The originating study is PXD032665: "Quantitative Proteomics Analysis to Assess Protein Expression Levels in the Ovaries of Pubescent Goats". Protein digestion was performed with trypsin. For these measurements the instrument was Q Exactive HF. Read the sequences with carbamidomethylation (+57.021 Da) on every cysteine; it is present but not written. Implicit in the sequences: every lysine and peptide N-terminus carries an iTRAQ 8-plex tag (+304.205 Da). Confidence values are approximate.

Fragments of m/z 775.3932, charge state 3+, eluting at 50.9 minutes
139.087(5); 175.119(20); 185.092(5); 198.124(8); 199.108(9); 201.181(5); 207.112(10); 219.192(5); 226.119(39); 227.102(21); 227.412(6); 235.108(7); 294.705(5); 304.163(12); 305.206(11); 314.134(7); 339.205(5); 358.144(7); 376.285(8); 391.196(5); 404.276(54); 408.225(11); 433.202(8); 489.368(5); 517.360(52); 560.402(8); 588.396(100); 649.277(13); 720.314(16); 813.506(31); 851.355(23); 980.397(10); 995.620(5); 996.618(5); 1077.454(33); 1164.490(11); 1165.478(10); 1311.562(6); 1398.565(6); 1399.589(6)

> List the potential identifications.
1. VLAPQISFSPEMASEEER [0.99]

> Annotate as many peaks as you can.
588.396: b3 | 404.276: b1 | 517.360: b2 | 226.119: int. PQ | 1077.454: y9 | 813.506: b5 | 851.355: y7 | 227.102: int. PE | 175.119: y1 | 720.314: y6 | 649.277: y5 | 304.163: y2 | 1164.490: y10 | 980.397: y8 | 207.112: int. SF-CO | 199.108: int. PE-CO | 433.202: y3 | 198.124: int. PQ-CO | 376.285: a1 | 560.402: a3 | 314.134: int. SPE | 358.144: int. PEM | 235.108: int. SF | 1398.565: y12 | 1311.562: y11 | 489.368: a2 | 185.092: int. SP | 996.618: b7-NH3 | 995.620: b7-H2O | 339.205: int. PQI

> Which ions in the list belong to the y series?
y1, y2, y3, y5, y6, y7, y8, y9, y10, y11 and y12.

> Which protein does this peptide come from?
Ribosyldihydronicotinamide dehydrogenase [quinone] (NQO2, A0A452EM66), residues 181 to 198.